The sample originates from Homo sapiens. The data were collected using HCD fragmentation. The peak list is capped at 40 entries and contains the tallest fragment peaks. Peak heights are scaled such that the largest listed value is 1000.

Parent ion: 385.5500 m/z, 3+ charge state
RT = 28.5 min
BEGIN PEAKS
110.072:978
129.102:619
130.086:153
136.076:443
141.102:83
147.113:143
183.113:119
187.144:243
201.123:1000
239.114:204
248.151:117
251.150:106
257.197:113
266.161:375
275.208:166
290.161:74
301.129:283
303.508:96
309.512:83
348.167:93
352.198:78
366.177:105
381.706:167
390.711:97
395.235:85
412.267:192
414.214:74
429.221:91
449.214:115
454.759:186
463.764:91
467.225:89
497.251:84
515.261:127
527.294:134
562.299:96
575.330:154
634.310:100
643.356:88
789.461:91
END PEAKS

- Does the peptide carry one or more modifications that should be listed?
  Nope.

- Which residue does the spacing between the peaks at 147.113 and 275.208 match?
  The gap is 128.095, which matches lysine (K), residue mass 128.095.

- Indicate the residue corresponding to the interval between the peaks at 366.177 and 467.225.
  A gap of 101.048 fits threonine (T), residue mass 101.048.

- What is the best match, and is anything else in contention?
  DLHTLYHKK (prob. 99%)

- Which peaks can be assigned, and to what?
  y1 +K 147.113
y2 +K 275.208
y3 +H 412.267
y4 +Y 575.330
y6 +TL 789.461
y6^2 395.235
y7^2 +H 463.764
y7^3 309.512
b3 +DLH 366.177
b4 +T 467.225
y1-H2O 129.102
y1-NH3 130.086
y2-H2O 257.197
y7-H2O^2 454.759
b3-H2O 348.167
b4-H2O 449.214
b5-H2O 562.299
a2 201.123
int(HT) 239.114
int(LH) 251.150
int(HK) 266.161
int(YH) 301.129
int(LHT) 352.198
int(LYH) 414.214
int(HTLY) 515.261
imm. H 110.072
imm. Y 136.076